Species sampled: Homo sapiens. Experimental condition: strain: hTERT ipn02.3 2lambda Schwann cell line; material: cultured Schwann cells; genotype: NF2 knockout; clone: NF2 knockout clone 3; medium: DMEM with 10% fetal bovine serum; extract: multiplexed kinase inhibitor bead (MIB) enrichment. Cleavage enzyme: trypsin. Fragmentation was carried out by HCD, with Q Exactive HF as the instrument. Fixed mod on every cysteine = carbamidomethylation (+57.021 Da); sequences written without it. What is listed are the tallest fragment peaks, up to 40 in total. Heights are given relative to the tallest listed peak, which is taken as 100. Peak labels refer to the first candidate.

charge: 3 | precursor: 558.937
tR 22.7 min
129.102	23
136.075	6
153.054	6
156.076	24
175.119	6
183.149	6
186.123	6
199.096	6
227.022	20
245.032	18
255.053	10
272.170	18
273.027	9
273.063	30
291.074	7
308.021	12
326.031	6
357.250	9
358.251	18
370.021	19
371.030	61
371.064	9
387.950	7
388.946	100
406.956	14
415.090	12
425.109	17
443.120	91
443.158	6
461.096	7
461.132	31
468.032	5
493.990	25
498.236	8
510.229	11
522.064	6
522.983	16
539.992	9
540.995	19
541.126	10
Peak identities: y1 156.08 | y5 510.23 | b8^2 498.24
Top candidate: KVNVQECHAVGPEAH
Confidence: 55%
Other candidates: something unlisted - 45%